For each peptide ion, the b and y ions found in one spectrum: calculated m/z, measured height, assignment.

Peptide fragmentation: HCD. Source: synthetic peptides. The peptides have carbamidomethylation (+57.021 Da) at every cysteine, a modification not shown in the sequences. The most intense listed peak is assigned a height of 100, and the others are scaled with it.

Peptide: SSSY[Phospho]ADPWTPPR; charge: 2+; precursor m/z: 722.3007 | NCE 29
peak(175.071, 4) b2 | peak(175.119, 8) y1 | peak(272.172, 5) y2 | peak(369.224, 100) y3 | peak(377.206, 3) y6++ | peak(470.272, 15) y4 | peak(505.133, 6) b4 | peak(576.170, 4) b5 | peak(635.269, 6) y10++ | peak(656.352, 5) y5 |
peak(691.197, 19) b6 | peak(753.404, 87) y6 | peak(868.431, 17) y7 | peak(939.468, 18) y8 | peak(1075.377, 14) b9 | peak(1182.498, 8) y9 | peak(1269.530, 5) y10

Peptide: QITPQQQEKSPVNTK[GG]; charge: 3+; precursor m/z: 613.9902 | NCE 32
peak(242.150, 37) b2 | peak(261.156, 99) y1 | peak(343.198, 15) b3 | peak(362.203, 100) y2 | peak(476.246, 41) y3 | peak(672.367, 46) y5 | peak(749.386, 80) y12++ | peak(759.400, 24) y6 | peak(790.407, 19) b14++ | peak(799.910, 23) y13++ |
peak(887.495, 16) y7 | peak(1016.537, 14) y8 | peak(1144.596, 8) y9 | peak(1272.654, 6) y10

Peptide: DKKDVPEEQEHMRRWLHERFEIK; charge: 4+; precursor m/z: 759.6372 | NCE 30
peak(147.113, 11) y1 | peak(244.129, 23) b2 | peak(260.197, 6) y2 | peak(372.224, 4) b3 | peak(487.251, 6) b4 | peak(586.320, 9) b5 | peak(613.330, 6) y13+++ | peak(692.409, 2) y5 | peak(742.045, 9) y16+++ | peak(785.059, 2) y17+++ |
peak(812.415, 6) b7 | peak(817.410, 79) y18+++ | peak(850.432, 53) y19+++ | peak(883.103, 15) b20+++ | peak(888.775, 100) y20+++ | peak(919.491, 6) y13++ | peak(926.117, 15) b21+++ | peak(931.473, 83) y21+++ | peak(958.510, 4) y7 | peak(1225.611, 2) y18++

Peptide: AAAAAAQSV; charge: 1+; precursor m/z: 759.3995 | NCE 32
peak(118.086, 4) y1 | peak(143.081, 15) b2 | peak(214.119, 52) b3 | peak(285.156, 86) b4 | peak(333.177, 11) y3 | peak(356.193, 100) b5 | peak(427.230, 44) b6 | peak(555.289, 9) b7 | peak(642.321, 6) b8

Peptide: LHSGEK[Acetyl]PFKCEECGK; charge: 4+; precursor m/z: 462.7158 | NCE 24
peak(147.113, 1) y1 | peak(251.150, 9) b2 | peak(338.182, 2) b3 | peak(347.680, 11) b6++ | peak(364.165, 3) y3 | peak(385.504, 14) y9+++ | peak(442.206, 3) y10+++ | peak(455.691, 3) y7++ | peak(493.208, 2) y4 | peak(524.246, 7) b5 |
peak(529.226, 7) y8++ | peak(577.752, 100) y9++ | peak(622.250, 1) y5 | peak(662.805, 1) y10++ | peak(694.352, 4) b6 | peak(782.281, 4) y6 | peak(910.376, 4) y7

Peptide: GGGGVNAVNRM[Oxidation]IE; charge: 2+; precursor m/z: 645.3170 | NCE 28
peak(115.050, 2) b2 | peak(148.060, 12) y1 | peak(172.072, 3) b3 | peak(229.093, 42) b4 | peak(261.145, 14) y2 | peak(328.162, 44) b5 | peak(408.180, 6) y3 | peak(424.718, 2) y7++ | peak(441.731, 9) b10++ | peak(442.204, 6) b6 |
peak(481.740, 4) y8++ | peak(513.242, 19) b7 | peak(515.248, 37) b11++ | peak(531.274, 8) y9++ | peak(559.785, 2) y10++ | peak(564.281, 17) y4 | peak(571.790, 19) b12++ | peak(588.296, 4) y11++ | peak(612.310, 11) b8 | peak(616.806, 2) y12++ |
peak(678.324, 71) y5 | peak(726.353, 2) b9 | peak(777.392, 60) y6 | peak(848.429, 46) y7 | peak(882.454, 7) b10 | peak(962.472, 100) y8 | peak(1029.489, 14) b11 | peak(1061.541, 5) y9 | peak(1118.562, 1) y10 | peak(1142.573, 2) b12